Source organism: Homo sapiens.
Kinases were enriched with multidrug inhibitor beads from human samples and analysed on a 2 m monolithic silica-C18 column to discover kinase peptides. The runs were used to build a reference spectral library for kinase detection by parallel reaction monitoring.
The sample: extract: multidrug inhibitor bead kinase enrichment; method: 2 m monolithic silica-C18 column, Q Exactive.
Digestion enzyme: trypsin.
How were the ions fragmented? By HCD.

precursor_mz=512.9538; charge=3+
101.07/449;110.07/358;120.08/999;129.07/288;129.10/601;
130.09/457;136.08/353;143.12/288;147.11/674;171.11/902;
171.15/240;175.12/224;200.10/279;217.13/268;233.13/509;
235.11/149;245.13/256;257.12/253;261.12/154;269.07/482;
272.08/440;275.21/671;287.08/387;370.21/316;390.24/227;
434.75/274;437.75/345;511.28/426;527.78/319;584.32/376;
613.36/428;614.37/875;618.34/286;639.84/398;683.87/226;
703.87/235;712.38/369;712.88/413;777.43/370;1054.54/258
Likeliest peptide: LGAQLADLHLDN(+0.98)KK (0.99)
Chemical formula: C67H113N19O22; Monoisotopic mass: 1535.8308 Da; Share of listed intensity explained: 56%; Bond coverage: 9 of 13; Protein: Ketosamine-3-kinase (FN3KRP, Q9HA64); Neutral mass: 1535.840 Da
Fragment ions: imm. Q at 101.07, imm. H at 110.07, int. GA at 129.07, y1-H2O at 129.10, y1-NH3 at 130.09, a2 at 143.12, y1 at 147.11, b2 at 171.11, int. AQ at 200.10, int. GAQ at 257.12, y2 at 275.21, b4 at 370.21, y3 at 390.24, y7^2 at 434.75, y9^2 at 527.78, y10^2 at 584.32, y5 at 618.34, y11-NH3^2 at 639.84, y12^2 at 683.87, y13-NH3^2 at 703.87, y13^2 at 712.38, y13^2 13C at 712.88, y9 at 1054.54